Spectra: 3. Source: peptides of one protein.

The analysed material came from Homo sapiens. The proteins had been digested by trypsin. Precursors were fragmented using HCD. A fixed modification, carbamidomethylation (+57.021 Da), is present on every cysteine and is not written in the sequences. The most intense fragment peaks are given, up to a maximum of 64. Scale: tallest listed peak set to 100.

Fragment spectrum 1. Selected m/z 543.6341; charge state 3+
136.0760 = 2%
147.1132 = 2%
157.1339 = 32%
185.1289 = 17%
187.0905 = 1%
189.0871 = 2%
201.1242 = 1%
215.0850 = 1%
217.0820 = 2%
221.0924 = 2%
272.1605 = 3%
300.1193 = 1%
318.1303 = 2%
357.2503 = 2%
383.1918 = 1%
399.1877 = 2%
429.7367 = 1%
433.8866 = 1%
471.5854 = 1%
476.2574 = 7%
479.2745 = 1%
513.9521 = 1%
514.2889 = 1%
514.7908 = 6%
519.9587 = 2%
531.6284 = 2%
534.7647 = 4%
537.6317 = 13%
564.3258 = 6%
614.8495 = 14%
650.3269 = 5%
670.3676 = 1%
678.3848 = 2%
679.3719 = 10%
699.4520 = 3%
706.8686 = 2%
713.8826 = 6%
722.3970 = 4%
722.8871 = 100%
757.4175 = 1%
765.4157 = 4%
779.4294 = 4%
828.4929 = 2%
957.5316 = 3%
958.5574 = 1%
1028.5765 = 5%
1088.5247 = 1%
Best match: ALSETVAEQ(deam)SVRPLK, probability 99%
Labelled peaks:
136.0760 = 2% ?
147.1132 = 2% y(1)
157.1339 = 32% a(2)
185.1289 = 17% b(2)
187.0905 = 1% ?
189.0871 = 2% internal SE-CO
201.1242 = 1% internal LS
215.0850 = 1% ?
217.0820 = 2% internal SE
221.0924 = 2% ?
272.1605 = 3% b(3)
300.1193 = 1% internal SET-H2O
318.1303 = 2% internal SET
357.2503 = 2% y(3)
383.1918 = 1% b(4)-H2O
399.1877 = 2% ?
429.7367 = 1% ?
433.8866 = 1% ?
471.5854 = 1% ?
476.2574 = 7% ?
479.2745 = 1% y(8)^2
513.9521 = 1% ?
514.2889 = 1% ?
514.7908 = 6% y(9)^2
519.9587 = 2% y(14)^3
531.6284 = 2% ?
534.7647 = 4% ?
537.6317 = 13% precursor-H2O^3
564.3258 = 6% y(10)^2
614.8495 = 14% y(11)^2
650.3269 = 5% ?
670.3676 = 1% y(12)-H2O^2
678.3848 = 2% ?
679.3719 = 10% y(12)^2
699.4520 = 3% y(6)
706.8686 = 2% ?
713.8826 = 6% y(13)-H2O^2
722.3970 = 4% ?
722.8871 = 100% y(13)^2
757.4175 = 1% ?
765.4157 = 4% ?
779.4294 = 4% y(14)^2
828.4929 = 2% y(7)
957.5316 = 3% y(8)
958.5574 = 1% ?
1028.5765 = 5% y(9)
1088.5247 = 1% ?

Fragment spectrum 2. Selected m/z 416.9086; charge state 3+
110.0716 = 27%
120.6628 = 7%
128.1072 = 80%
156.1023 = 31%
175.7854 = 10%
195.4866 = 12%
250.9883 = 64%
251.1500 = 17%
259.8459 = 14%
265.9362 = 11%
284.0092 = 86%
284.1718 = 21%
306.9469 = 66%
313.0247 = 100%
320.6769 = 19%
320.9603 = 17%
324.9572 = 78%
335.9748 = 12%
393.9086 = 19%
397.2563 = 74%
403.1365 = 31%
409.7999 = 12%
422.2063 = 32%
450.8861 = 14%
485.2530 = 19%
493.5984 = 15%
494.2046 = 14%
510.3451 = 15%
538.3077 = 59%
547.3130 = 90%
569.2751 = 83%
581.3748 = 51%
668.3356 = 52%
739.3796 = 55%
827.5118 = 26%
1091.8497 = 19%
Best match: (ac)-LEHFVAILHK, probability 99%
Labelled peaks:
110.0716 = 27% imm(H)
120.6628 = 7% ?
128.1072 = 80% a(1)
156.1023 = 31% b(1)
175.7854 = 10% ?
195.4866 = 12% ?
250.9883 = 64% ?
251.1500 = 17% internal LH
259.8459 = 14% ?
265.9362 = 11% ?
284.0092 = 86% ?
284.1718 = 21% y(2)
306.9469 = 66% ?
313.0247 = 100% ?
320.6769 = 19% ?
320.9603 = 17% ?
324.9572 = 78% ?
335.9748 = 12% ?
393.9086 = 19% ?
397.2563 = 74% y(3)
403.1365 = 31% ?
409.7999 = 12% ?
422.2063 = 32% b(3)
450.8861 = 14% ?
485.2530 = 19% ?
493.5984 = 15% ?
494.2046 = 14% ?
510.3451 = 15% y(4)
538.3077 = 59% y(9)-H2O^2
547.3130 = 90% y(9)^2
569.2751 = 83% b(4)
581.3748 = 51% y(5)
668.3356 = 52% b(5)
739.3796 = 55% b(6)
827.5118 = 26% y(7)
1091.8497 = 19% ?

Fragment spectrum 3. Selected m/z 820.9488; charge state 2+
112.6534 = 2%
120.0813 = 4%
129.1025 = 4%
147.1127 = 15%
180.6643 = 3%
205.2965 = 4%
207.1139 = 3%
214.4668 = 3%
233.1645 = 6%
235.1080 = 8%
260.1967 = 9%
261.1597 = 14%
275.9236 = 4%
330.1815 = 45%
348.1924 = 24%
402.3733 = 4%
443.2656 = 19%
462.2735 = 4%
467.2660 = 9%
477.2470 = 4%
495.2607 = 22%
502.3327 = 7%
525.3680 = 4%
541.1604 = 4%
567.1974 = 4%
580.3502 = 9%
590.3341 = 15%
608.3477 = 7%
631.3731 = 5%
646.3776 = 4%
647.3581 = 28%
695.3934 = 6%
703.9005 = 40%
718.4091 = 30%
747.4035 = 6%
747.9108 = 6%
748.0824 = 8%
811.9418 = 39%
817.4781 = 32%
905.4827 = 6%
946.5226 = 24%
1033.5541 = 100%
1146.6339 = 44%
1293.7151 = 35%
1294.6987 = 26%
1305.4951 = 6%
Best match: FSIFLSEVSENKLK, probability 99%
Labelled peaks:
112.6534 = 2% ?
120.0813 = 4% imm(F)
129.1025 = 4% y(1)-H2O
147.1127 = 15% y(1)
180.6643 = 3% ?
205.2965 = 4% ?
207.1139 = 3% a(2)
214.4668 = 3% ?
233.1645 = 6% internal IF-CO
235.1080 = 8% b(2)
260.1967 = 9% y(2)
261.1597 = 14% internal IF
275.9236 = 4% ?
330.1815 = 45% b(3)-H2O
348.1924 = 24% b(3)
402.3733 = 4% ?
443.2656 = 19% ?
462.2735 = 4% ?
467.2660 = 9% a(4)
477.2470 = 4% b(4)-H2O
495.2607 = 22% b(4)
502.3327 = 7% y(4)
525.3680 = 4% ?
541.1604 = 4% ?
567.1974 = 4% ?
580.3502 = 9% a(5)
590.3341 = 15% b(5)-H2O
608.3477 = 7% b(5)
631.3731 = 5% y(5)
646.3776 = 4% ?
647.3581 = 28% y(11)^2
695.3934 = 6% y(12)-NH3^2
703.9005 = 40% y(12)^2
718.4091 = 30% y(6)
747.4035 = 6% ?
747.9108 = 6% ?
748.0824 = 8% ?
811.9418 = 39% precursor-H2O^2
817.4781 = 32% y(7)
905.4827 = 6% b(8)-H2O
946.5226 = 24% y(8)
1033.5541 = 100% y(9)
1146.6339 = 44% y(10)
1293.7151 = 35% y(11)
1294.6987 = 26% ?
1305.4951 = 6% ?

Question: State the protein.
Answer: Volume-regulated anion channel subunit LRRC8B (LRRC8B, Q6P9F7).

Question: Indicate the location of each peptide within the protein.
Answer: LEHFVAILHK (149-158), ALSETVAEQSVRPLK (168-182), FSIFLSEVSENKLK (384-397).

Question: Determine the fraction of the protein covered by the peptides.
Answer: Sequence coverage is 5% (39 of 803 residues).